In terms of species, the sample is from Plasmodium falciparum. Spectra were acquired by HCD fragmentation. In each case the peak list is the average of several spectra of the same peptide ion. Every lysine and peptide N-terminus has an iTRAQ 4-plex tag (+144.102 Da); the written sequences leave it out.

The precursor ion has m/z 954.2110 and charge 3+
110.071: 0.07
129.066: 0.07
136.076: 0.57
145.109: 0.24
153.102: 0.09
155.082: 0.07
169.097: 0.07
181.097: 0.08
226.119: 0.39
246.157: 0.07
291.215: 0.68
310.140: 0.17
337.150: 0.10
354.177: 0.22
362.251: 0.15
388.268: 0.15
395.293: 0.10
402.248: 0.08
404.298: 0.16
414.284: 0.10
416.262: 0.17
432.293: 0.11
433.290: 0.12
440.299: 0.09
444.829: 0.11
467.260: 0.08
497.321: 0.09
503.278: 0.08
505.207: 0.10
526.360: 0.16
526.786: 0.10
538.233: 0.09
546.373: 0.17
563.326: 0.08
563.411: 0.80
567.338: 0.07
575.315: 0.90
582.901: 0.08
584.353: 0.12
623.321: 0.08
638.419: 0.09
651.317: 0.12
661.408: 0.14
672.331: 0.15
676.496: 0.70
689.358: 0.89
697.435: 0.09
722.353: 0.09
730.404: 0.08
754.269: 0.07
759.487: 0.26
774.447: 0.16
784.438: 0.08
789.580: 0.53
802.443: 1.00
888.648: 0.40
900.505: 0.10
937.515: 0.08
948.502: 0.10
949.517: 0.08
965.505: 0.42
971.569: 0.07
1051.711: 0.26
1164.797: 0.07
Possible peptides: {"TTIDNLYYNTPQQLYVILKK": 0.99}
Mods: only the fixed ones | Molecular formula: C125[13C]9H214N29[15N]3O36 | Calculated monoisotopic mass: 2859.6112 Da | Explained intensity: 72% | Order taken from the database: T2-D4, Y8-T10, P11-Q13
Marked peaks: imm(Y) 136.076 | intact tag 145.109 | int. PQ 226.119 | b1 246.157 | y1 291.215 | int. PQQ 354.177 | y4++ 395.293 | a3 432.293 | y5++ 444.829 | int. PQQL 467.260 | y6++ 526.360 | y2 563.411 | b4 575.315 | y7++ 582.901 | y8-NH3++ 638.419 | b5-NH3 672.331 | y3 676.496 | b5 689.358 | y10++ 759.487 | a6 774.447 | b6-H2O 784.438 | y4 789.580 | b6 802.443 | y5 888.648 | a7 937.515 | b7 965.505 | y6 1051.711 | y7 1164.797